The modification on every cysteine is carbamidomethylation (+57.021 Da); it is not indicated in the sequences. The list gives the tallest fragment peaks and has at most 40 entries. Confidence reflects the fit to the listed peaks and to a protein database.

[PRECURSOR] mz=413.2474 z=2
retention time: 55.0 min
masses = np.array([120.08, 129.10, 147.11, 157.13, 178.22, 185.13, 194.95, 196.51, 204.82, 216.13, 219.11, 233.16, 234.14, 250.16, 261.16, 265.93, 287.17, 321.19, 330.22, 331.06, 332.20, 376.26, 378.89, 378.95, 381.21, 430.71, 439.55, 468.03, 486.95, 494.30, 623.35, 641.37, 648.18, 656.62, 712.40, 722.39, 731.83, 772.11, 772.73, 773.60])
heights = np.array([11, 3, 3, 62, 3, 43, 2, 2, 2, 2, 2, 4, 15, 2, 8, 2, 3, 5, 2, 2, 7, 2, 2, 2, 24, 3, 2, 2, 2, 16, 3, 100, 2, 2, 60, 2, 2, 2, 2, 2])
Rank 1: LAFLFSK (confident, 99%)
Modified residues: none | Chemical formula: C42H64N8O9 | Error: +0.8 ppm | Matched intensity: 87% | Cleavages seen: 6 of 6 | Residues whose order the peaks leave open: none
Assigned peaks: 147.11 y1, 234.14 y2, 381.21 y3, 494.30 y4, 641.37 y5, 321.19 y5²⁺, 712.40 y6, 185.13 b2, 332.20 b3, 129.10 y1-H2O, 216.13 y2-H2O, 623.35 y5-H2O, 157.13 a2, 219.11 int. AF, 233.16 int. FL-CO, 261.16 int. FL, 120.08 imm(F)

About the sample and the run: Conditions of this sample: run type: standard. These are HCD spectra. The sample consists of synthetic peptides.